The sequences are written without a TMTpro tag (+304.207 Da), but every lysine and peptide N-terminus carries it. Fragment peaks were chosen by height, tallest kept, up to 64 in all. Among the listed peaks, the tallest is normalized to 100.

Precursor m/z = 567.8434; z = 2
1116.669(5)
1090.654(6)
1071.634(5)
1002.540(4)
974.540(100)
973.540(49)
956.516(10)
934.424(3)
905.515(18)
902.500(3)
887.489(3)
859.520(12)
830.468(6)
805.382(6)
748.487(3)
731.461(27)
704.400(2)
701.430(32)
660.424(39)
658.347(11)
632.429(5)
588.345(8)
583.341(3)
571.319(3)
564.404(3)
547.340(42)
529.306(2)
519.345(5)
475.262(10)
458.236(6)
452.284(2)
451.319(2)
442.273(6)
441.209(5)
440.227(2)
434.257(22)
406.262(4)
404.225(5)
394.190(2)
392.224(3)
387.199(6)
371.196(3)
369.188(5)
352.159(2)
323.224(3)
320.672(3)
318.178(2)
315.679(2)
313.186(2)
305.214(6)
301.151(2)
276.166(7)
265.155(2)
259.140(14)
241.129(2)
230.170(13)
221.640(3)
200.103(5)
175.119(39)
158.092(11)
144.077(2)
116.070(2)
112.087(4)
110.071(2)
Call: ELIAQTR
ID confidence: likely
Next best: EILAQTR (long shot)
Precursor neutral mass: 1133.672 Da
Ion assignments (top candidate): 175.119 y1, 276.166 y2, 404.225 y3, 475.262 y4, 588.345 y5, 701.430 y6, 434.257 b1, 547.340 b2, 660.424 b3, 731.461 b4, 859.520 b5, 158.092 y1-NH3, 259.140 y2-NH3, 387.199 y3-NH3, 458.236 y4-NH3, 571.319 y5-NH3, 406.262 a1, 519.345 a2, 632.429 a3, 200.103 internal-AQ, 301.151 internal-AQT, 313.186 internal-IAQ, 112.087 imm R-NH3, 305.214 whole tag

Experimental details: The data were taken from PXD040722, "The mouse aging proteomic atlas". This one is from Mus musculus. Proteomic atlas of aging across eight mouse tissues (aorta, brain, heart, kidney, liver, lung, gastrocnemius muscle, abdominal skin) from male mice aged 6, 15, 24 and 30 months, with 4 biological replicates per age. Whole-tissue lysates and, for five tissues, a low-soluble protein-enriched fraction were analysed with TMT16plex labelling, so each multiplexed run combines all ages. Sample conditions: strain: C57BL/6J; genotype: wild type; mixed in run: ages 6, 15, 24 and 30 months. Protease used: trypsin. The instrument used was Orbitrap Fusion Lumos.